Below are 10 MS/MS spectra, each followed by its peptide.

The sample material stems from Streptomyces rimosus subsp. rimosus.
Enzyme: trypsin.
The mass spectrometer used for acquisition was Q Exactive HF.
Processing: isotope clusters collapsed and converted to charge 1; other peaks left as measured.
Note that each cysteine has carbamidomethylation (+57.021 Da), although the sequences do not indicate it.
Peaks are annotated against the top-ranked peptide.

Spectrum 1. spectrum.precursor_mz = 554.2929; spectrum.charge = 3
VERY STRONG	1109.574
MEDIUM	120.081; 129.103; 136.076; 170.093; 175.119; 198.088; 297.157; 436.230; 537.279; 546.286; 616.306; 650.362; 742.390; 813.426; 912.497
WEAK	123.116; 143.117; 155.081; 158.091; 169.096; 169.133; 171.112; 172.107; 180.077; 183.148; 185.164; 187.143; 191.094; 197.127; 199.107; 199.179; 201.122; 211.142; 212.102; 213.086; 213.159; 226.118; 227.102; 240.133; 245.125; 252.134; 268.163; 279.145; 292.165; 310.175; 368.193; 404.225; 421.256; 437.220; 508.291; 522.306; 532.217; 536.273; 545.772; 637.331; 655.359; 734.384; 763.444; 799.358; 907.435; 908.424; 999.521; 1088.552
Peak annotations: 175.119: y1 +R, 436.230: y4 +GFG, 537.279: y5 +T, 650.362: y6 +L, 763.444: y7 +I, 171.112: b2 +VA, 799.358: b8, 158.091: y1-NH3, 143.117: a2, 120.081: immonium F
Potential peptides:
1) VAQNEGAEVILTGFGR, strong, 90%

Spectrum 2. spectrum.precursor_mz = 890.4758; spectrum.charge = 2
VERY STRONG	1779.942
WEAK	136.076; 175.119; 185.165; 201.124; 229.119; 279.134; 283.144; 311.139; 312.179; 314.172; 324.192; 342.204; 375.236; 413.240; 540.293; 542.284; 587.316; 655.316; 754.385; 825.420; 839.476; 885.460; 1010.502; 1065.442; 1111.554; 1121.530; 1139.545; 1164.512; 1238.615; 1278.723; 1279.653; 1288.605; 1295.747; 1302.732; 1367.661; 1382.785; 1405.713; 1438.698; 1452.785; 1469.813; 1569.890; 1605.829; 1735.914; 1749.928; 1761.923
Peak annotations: 175.119: y1 +R, 375.236: y3 +LS, 587.316: y5 +PD, 1295.747: y11, 1382.785: y12 +S, 1469.813: y13 +S, 311.139: b2 +FY, 1405.713: b12, 1605.829: b14 +LS, 839.476: y7-NH3, 1278.723: y11-NH3, 1452.785: y13-NH3, 283.144: a2, 1779.942: precursor, 136.076: immonium Y
Potential peptides:
1) FYSSPTQIIRPDLSR, strong, 90%

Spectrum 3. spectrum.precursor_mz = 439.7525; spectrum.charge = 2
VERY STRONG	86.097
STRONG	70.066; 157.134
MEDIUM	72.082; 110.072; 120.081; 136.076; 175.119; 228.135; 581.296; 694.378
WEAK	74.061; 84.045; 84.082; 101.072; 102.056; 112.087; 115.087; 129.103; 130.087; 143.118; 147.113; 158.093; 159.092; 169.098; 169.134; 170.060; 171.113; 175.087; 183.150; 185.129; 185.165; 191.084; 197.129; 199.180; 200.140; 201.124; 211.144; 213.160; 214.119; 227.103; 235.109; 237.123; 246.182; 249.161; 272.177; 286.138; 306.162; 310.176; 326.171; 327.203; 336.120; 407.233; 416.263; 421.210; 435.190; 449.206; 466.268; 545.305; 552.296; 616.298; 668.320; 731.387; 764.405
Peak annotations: 147.113: y1 +K, 246.182: y2 +V, 466.268: y4 +GY, 581.296: y5 +D, 694.378: y6 +L, 185.129: b2 +AL, 129.103: y1-H2O, 130.087: y1-NH3, 157.134: a2, 286.138: internal-LDG, 336.120: internal-DGY, 435.190: internal-DGYV, 449.206: internal-LDGY, 72.082: immonium V, 84.082: immonium K-NH3, 86.097: immonium L/I, 136.076: immonium Y
Potential peptides:
1) ALLDGYVK, very strong, 98%

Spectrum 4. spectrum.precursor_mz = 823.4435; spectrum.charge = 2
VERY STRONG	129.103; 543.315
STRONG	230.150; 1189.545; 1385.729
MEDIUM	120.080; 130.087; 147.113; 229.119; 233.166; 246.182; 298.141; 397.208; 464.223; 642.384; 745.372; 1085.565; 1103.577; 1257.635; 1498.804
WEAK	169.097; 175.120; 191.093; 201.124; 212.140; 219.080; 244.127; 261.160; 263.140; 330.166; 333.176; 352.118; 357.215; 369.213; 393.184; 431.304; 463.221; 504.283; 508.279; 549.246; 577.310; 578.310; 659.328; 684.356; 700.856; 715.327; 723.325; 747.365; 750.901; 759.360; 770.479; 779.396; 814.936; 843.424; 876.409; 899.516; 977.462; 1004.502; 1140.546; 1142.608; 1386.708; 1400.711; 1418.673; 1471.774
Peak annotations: 147.113: y1 +K, 246.182: y2 +V, 543.315: y5 +PAE, 642.384: y6 +V, 770.479: y7 +K, 899.516: y8 +E, 1142.608: y10 +NE, 1257.635: y11 +D, 1385.729: y12 +K, 1498.804: y13 +L, 261.160: b2 +FL, 504.283: b4 +KD, 747.365: b6 +NE, 876.409: b7 +E, 1004.502: b8 +K, 1103.577: b9 +V, 1400.711: b12 +PAE, 700.856: b12^2, 129.103: y1-H2O, 130.087: y1-NH3, 357.215: y3-H2O, 1085.565: b9-H2O, 233.166: a2, 814.936: precursor-NH3^2, 169.097: internal-PA, 201.124: internal-EV-CO, 229.119: internal-EV, 244.127: internal-KD, 298.141: internal-PAE, 397.208: internal-VPAE, 120.080: immonium F
Potential peptides:
1) FLKDNEEKVPAEVK, very strong, 99%

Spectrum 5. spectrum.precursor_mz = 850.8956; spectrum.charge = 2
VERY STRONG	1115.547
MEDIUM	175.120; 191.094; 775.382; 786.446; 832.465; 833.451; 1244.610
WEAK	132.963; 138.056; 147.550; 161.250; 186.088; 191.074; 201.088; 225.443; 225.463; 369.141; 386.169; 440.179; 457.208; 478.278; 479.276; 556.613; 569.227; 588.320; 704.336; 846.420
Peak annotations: 175.120: y1 +R, 704.336: y8, 775.382: y9 +A, 846.420: y10 +A, 1115.547: y13 +PTA, 1244.610: y14 +E, 201.088: b2 +AE, 386.169: b4 +AN, 457.208: b5 +A, 369.141: b4-NH3, 440.179: b5-NH3, 569.227: b6-NH3, 186.088: internal-AN
Potential peptides:
1) AEANAEPTAAAGGAGESAR, strong, 90%

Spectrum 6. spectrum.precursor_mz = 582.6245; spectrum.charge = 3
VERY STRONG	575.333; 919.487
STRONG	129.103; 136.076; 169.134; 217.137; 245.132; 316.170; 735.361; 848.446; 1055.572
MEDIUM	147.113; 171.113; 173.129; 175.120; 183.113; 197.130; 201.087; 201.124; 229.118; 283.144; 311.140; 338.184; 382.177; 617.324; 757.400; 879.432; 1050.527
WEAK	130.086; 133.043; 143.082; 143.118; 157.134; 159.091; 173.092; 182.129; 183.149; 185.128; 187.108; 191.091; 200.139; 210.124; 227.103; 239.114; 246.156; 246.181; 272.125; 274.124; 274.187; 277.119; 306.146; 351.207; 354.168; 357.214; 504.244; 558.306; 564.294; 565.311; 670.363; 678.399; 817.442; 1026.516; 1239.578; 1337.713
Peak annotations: 175.120: y1 +R, 246.156: y2 +A, 504.244: y4 +EE, 617.324: y5 +L, 817.442: y7 +SL
Potential peptides:
1) ADDKSPSVESLLEEAR, strong, 90%

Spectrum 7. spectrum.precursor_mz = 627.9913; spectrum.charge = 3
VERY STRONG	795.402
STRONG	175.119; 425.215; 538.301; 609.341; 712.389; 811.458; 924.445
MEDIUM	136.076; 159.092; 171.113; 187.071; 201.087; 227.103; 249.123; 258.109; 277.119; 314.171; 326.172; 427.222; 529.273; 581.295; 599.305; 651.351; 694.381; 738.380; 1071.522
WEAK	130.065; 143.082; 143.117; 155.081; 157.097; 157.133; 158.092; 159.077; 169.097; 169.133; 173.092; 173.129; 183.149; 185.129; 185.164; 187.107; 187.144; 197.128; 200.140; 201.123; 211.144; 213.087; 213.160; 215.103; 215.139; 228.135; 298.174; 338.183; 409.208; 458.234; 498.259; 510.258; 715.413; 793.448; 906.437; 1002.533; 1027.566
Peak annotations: 175.119: y1 +R, 338.183: y2 +Y, 425.215: y3 +S, 538.301: y4 +L, 609.341: y5 +A, 738.380: y6 +E, 795.402: y7 +G, 924.445: y8 +E, 1071.522: y9 +F, 427.222: b4, 599.305: b6 +TA, 712.389: b7 +L, 811.458: b8 +V, 158.092: y1-NH3, 906.437: y8-H2O, 409.208: b4-H2O, 510.258: b5-H2O, 581.295: b6-H2O, 694.381: b7-H2O, 793.448: b8-H2O, 171.113: a2, 155.081: internal-TA-H2O, 157.133: internal-AL-CO, 159.077: internal-EG-CO, 173.092: internal-TA, 173.129: internal-VT-CO, 185.129: internal-AL, 185.164: internal-LV-CO, 187.071: internal-EG, 201.087: internal-EA, 201.123: internal-VT, 213.160: internal-LV, 227.103: internal-PE, 249.123: internal-FE-CO, 258.109: internal-GEA, 277.119: internal-FE, 314.171: internal-EAL, 326.172: internal-PEV, 498.259: internal-PEVTA, 136.076: immonium Y
Potential peptides:
1) TPEVTALVFEGEALSYR, very strong, 99%

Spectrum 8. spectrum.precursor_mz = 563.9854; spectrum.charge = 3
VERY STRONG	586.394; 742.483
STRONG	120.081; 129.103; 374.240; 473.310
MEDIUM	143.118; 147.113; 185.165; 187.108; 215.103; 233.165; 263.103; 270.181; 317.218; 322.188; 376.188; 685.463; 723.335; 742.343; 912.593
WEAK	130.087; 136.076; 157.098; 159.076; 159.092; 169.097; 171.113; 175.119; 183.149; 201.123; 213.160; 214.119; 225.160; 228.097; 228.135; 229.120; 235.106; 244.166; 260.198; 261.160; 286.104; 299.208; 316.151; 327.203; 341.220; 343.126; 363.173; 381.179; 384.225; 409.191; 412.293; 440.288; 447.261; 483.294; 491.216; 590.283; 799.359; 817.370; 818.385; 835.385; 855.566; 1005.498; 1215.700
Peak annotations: 147.113: y1 +K, 260.198: y2 +L, 317.218: y3 +G, 374.240: y4 +G, 473.310: y5 +V, 586.394: y6 +L, 685.463: y7 +V, 742.483: y8 +G, 855.566: y9 +L, 912.593: y10 +G, 1215.700: y13 +DST, 215.103: b2 +VD, 590.283: b5 +FLD, 835.385: b8 +STG, 1005.498: b10 +LG, 129.103: y1-H2O, 130.087: y1-NH3, 299.208: y3-H2O, 817.370: b8-H2O, 187.108: a2, 143.118: internal-GL-CO, 157.098: internal-GV, 159.076: internal-TG, 171.113: internal-GL, 185.165: internal-VL-CO, 201.123: internal-LD-CO, 213.160: internal-VL, 214.119: internal-VGG, 228.135: internal-GLG, 229.120: internal-LD, 233.165: internal-FL-CO, 235.106: internal-DF-CO, 261.160: internal-FL, 263.103: internal-DF, 270.181: internal-LGV, 316.151: internal-LDS, 327.203: internal-GLGV, 376.188: internal-DFL, 491.216: internal-DFLD, 120.081: immonium F
Potential peptides:
1) VDFLDSTGLGVLVGGLK, very strong, 99%

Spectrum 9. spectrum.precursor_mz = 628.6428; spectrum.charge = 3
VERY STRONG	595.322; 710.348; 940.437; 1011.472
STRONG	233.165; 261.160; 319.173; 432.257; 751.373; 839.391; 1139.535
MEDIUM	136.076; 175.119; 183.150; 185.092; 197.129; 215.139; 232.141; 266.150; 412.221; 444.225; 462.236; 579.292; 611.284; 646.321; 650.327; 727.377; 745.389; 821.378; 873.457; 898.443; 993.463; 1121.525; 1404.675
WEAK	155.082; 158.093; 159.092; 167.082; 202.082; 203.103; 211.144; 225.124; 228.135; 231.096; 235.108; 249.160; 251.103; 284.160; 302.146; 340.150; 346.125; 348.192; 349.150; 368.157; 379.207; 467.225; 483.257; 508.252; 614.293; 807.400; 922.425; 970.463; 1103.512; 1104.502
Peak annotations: 175.119: y1 +R, 232.141: y2 +G, 319.173: y3 +S, 432.257: y4 +I, 595.322: y5 +Y, 710.348: y6 +D, 839.391: y7 +E, 940.437: y8 +T, 1011.472: y9 +A, 1139.535: y10 +Q, 261.160: b2 +IF, 348.192: b3 +S, 462.236: b4 +N, 646.321: b6 +PS, 745.389: b7 +V, 158.093: y1-NH3, 302.146: y3-NH3, 821.378: y7-H2O, 922.425: y8-H2O, 993.463: y9-H2O, 1121.525: y10-H2O, 1404.675: y13-H2O, 444.225: b4-H2O, 727.377: b7-H2O, 233.165: a2, 167.082: internal-PS-H2O, 185.092: internal-PS, 202.082: internal-SN, 203.103: internal-TE-CO, 228.135: internal-VQ, 231.096: internal-TE, 235.108: internal-FS, 266.150: internal-PSV-H2O, 284.160: internal-PSV, 346.125: internal-TED, 349.150: internal-FSN, 412.221: internal-PSVQ, 483.257: internal-PSVQA, 136.076: immonium Y
Potential peptides:
1) IFSNPSVQATEDYISGR, very strong, 99%

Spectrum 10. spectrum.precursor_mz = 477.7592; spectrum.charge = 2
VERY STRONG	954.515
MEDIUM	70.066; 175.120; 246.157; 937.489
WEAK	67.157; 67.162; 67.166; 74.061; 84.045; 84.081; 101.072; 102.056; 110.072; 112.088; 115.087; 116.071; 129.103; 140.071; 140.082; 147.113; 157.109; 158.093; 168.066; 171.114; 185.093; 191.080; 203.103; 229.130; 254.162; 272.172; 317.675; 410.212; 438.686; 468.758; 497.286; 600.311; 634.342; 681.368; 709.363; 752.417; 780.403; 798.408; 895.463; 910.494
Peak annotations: 175.120: y1 +R, 246.157: y2 +A, 600.311: y5 +PQE, 798.408: y7 +PT, 254.162: b2 +RP, 709.363: b6, 780.403: b7 +A, 157.109: y1-H2O, 158.093: y1-NH3, 229.130: y2-NH3, 681.368: a6, 468.758: precursor-H2O^2, 954.515: precursor, 70.066: immonium P, 74.061: immonium T, 84.045: immonium E-H2O, 101.072: immonium Q, 102.056: immonium E, 112.088: immonium R-NH3
Potential peptides:
1) RPTPQEAR, very strong, 99%